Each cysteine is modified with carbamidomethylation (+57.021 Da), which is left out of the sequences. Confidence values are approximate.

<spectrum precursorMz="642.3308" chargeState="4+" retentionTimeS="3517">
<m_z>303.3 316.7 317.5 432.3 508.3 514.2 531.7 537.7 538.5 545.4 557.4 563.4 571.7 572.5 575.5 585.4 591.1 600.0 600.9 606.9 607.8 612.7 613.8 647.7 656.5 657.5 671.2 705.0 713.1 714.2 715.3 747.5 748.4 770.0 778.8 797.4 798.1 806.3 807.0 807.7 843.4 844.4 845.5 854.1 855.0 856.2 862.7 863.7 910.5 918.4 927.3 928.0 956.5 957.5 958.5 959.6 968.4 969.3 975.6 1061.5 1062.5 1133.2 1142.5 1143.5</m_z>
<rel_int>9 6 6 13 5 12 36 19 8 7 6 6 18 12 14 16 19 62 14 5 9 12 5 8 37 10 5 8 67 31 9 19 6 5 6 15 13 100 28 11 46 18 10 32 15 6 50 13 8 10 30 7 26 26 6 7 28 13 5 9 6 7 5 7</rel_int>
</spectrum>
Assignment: RQDNAEELWLLHSNIDSIEKR
Confidence: 99%
Modifications: none | Monoisotopic mass: 2565.2936 Da | Share of listed intensity explained: 68% | Bond coverage: 15 of 20 | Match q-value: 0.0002 | Order not shown by the fragments: R1-N4, S13-N14, K20-R21
Fragment annotation:
m/z 303.3: y2+
m/z 316.7: y5++
m/z 432.3: y3+
m/z 514.2: b4+
m/z 531.7: b13+++ or y9++
m/z 537.7: y13+++
m/z 545.4: y4+
m/z 557.4: a5+
m/z 571.7: b9++
m/z 575.5: y14+++
m/z 585.4: b5+
m/z 600.0: y10++
m/z 656.5: y11++
m/z 713.1: y12++
m/z 747.5: y6+
m/z 748.4: y6+ iso1
m/z 806.3: y13++
m/z 843.4: b7+
m/z 844.4: b7+ iso1
m/z 854.1: b14++
m/z 862.7: y14++
m/z 910.5: b15++
m/z 927.3: y15++
m/z 956.5: b8+
m/z 957.5: y8-NH3+
m/z 958.5: y8-NH3+ iso1
m/z 968.4: b16++
m/z 1061.5: y9+
m/z 1062.5: y9+ iso1
m/z 1142.5: b9+

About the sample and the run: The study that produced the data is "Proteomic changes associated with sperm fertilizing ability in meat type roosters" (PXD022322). Biological source: Gallus gallus. Cleaved with trypsin. Data were collected on LTQ Orbitrap Velos. Low-resolution MS/MS; allow 0.5 m/z on fragment masses.